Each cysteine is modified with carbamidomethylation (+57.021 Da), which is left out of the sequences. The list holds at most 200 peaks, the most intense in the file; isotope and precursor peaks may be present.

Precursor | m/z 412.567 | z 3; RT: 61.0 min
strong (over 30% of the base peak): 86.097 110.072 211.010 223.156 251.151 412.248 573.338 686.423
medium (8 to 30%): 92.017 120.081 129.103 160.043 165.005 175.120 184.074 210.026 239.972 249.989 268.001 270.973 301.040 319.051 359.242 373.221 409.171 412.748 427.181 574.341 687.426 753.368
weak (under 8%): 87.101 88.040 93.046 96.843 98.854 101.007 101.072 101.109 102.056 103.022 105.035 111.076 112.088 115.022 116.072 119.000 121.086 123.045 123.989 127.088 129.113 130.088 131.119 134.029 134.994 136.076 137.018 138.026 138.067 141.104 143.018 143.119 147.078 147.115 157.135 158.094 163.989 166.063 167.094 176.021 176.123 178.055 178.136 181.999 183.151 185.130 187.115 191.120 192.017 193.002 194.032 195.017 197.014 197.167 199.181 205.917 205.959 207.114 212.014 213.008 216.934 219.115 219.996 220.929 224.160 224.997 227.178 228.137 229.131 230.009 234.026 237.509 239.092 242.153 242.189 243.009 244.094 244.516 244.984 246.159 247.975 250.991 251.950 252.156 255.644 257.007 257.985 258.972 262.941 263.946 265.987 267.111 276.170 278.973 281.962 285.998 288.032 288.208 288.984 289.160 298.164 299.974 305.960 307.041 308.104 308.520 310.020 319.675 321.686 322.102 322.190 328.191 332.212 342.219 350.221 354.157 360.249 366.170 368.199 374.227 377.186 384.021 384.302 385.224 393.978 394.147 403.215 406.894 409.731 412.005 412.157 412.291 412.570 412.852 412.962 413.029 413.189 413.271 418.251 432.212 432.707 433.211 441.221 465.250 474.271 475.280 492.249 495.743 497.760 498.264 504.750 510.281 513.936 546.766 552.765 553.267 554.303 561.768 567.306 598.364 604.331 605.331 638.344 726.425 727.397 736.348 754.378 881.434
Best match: KLLQDAGHPTR - confident, 99%
Mods: none | Chemical formula: C53H90N18O16 | Calculated mass: 1234.6782 Da | Intensity explained: 27% | Bond coverage: 10 of 10 | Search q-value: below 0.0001 | Order not shown by the fragments: none
Peak assignments: 86.097 immonium L/I, 87.101 immonium L/I isotope, 88.040 immonium D, 101.072 immonium Q, 101.109 a(1), 110.072 immonium H, 111.076 immonium H isotope, 112.088 immonium R-NH3, 129.113 immonium R, 158.094 y(1)-NH3, 175.120 y(1), 176.123 y(1) isotope, 178.136 b(3)++, 187.115 y(3)++, 242.189 b(2), 244.094 DAG internal, 255.644 y(4)++, 276.170 y(2), 319.675 y(6)++, 373.221 y(3), 374.227 y(3) isotope, 377.186 y(7)++, 406.894 precursor-NH3+++, 412.570 precursor+++, 432.212 y(8)-H2O++, 432.707 y(8)-NH3++, 433.211 y(8)-NH3++ isotope, 441.221 y(8)++, 497.760 y(9)++, 498.264 y(9)++ isotope, 510.281 y(4), 554.303 y(10)++, 567.306 y(5), 598.364 b(5), 638.344 y(6), 726.425 b(7), 736.348 y(7)-NH3, 753.368 y(7), 754.378 y(7) isotope, 881.434 y(8)
Likely co-fragmented peptide: HLVDIAR (2+, m/z 412.24): 246.159 y(2), 251.151 b(2), 350.221 b(3), 359.242 y(3), 465.250 b(4), 474.271 y(4), 573.338 y(5), 686.423 y(6)

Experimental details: enzyme=trypsin. Instrument used: Q Exactive.